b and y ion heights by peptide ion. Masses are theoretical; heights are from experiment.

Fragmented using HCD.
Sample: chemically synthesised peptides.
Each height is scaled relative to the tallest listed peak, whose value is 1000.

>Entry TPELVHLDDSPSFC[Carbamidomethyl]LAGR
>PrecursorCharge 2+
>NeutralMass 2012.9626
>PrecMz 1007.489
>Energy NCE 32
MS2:
175.119, 262 = y1
199.108, 328 = b2
232.140, 82 = y2
303.178, 49 = y3
328.150, 705 = b3
441.234, 705 = b4
540.303, 328 = b5
576.292, 164 = y5
677.362, 213 = b6
723.361, 49 = y6
737.841, 721 = y13++
787.375, 148 = y14++
790.446, 66 = b7
843.917, 148 = y15++
905.473, 49 = b8
907.445, 459 = y8
908.438, 213 = y16++
956.965, 131 = y17++
994.477, 983 = y9
1020.500, 131 = b9
1109.504, 574 = y10
1224.531, 1000 = y11
1337.615, 853 = y12
1474.674, 951 = y13
1573.743, 229 = y14

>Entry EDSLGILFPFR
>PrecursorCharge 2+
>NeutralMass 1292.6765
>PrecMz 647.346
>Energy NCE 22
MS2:
175.119, 20 = y1
245.077, 90 = b2
322.187, 20 = y2
332.109, 170 = b3
419.240, 640 = y3
445.193, 90 = b4
481.795, 10 = y8++
502.214, 120 = b5
525.311, 30 = y9++
566.309, 830 = y4
615.298, 250 = b6
679.393, 1000 = y5
728.383, 180 = b7
792.477, 190 = y6
849.498, 720 = y7
875.451, 100 = b8
962.582, 80 = y8
1049.614, 80 = y9

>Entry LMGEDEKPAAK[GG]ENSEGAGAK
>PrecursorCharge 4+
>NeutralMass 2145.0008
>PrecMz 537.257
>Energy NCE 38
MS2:
147.113, 480 = y1
218.150, 210 = y2
245.132, 260 = b2
275.171, 570 = y3
346.208, 240 = y4
403.230, 1000 = y5
486.229, 40 = b9++
532.273, 510 = y6
552.768, 130 = y10++
588.286, 110 = y11++
619.305, 920 = y7
623.805, 40 = y12++
672.331, 700 = y13++
733.348, 980 = y8
736.379, 230 = y14++
800.900, 170 = y15++
858.413, 250 = y16++
862.390, 890 = y9
951.445, 190 = y18++
1104.528, 160 = y10
1175.565, 190 = y11
1246.602, 60 = y12
1343.655, 540 = y13

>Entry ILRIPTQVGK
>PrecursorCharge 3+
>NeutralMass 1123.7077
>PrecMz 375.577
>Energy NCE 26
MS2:
147.113, 70 = y1
192.142, 20 = b3++
204.134, 230 = y2
227.175, 30 = b2
248.684, 30 = b4++
297.210, 60 = b5++
303.203, 140 = y3
315.184, 40 = y6++
347.734, 30 = b6++
383.277, 110 = b3
431.261, 60 = y4
449.777, 270 = y8++
496.361, 140 = b4
506.319, 1000 = y9++
532.309, 70 = y5
629.362, 80 = y6
694.461, 40 = b6
742.446, 20 = y7
822.520, 30 = b7

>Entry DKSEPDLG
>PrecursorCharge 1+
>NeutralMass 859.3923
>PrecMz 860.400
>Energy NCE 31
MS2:
189.123, 40 = y2
244.129, 130 = b2
304.150, 40 = y3
331.161, 70 = b3
401.203, 1000 = y4
460.204, 560 = b4
530.246, 50 = y5
557.257, 40 = b5
617.278, 30 = y6
672.284, 160 = b6
745.373, 50 = y7
785.368, 170 = b7

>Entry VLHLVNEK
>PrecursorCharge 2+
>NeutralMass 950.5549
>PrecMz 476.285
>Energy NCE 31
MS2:
147.113, 130 = y1
213.160, 60 = b2
276.155, 30 = y2
350.219, 290 = b3
370.208, 1000 = y6++
390.198, 130 = y3
426.751, 210 = y7++
463.303, 90 = b4
489.267, 280 = y4
562.371, 20 = b5
602.351, 380 = y5
676.414, 40 = b6
739.410, 380 = y6
805.457, 40 = b7
852.494, 60 = y7

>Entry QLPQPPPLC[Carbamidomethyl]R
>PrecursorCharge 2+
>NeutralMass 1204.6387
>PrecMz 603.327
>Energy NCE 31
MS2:
175.119, 40 = y1
242.150, 70 = b2
321.673, 70 = y5++
339.203, 40 = b3
370.200, 500 = y6++
482.755, 120 = y8++
545.286, 50 = y4
642.339, 120 = y5
739.392, 1000 = y6
867.451, 40 = y7
964.503, 500 = y8

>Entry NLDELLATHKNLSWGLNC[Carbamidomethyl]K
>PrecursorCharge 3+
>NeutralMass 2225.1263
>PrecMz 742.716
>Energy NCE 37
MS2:
147.113, 460 = y1
228.134, 950 = b2
307.143, 1000 = y2
343.161, 210 = b3
421.186, 720 = y3
472.204, 120 = b4
534.270, 170 = y4
591.292, 740 = y5
625.330, 100 = b11++
678.846, 160 = y11++
729.370, 130 = y12++
764.888, 280 = y13++
777.371, 370 = y6
821.430, 170 = y14++
864.403, 540 = y7
877.972, 130 = y15++
977.487, 380 = y8
1091.530, 470 = y9
1135.611, 110 = b10
1219.625, 290 = y10
1356.684, 150 = y11
1528.769, 110 = y13

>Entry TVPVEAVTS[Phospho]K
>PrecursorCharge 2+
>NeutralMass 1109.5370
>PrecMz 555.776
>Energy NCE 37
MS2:
147.113, 620 = y1
201.123, 1000 = b2
298.176, 70 = b3
314.111, 80 = y2
585.264, 220 = y5
597.324, 110 = b6
714.307, 150 = y6
910.428, 550 = y8

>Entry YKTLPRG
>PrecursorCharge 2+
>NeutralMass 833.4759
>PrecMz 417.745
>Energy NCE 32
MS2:
292.166, 60 = b2
329.193, 120 = y3
336.214, 50 = y6++
442.277, 130 = y4
543.325, 1000 = y5
671.420, 110 = y6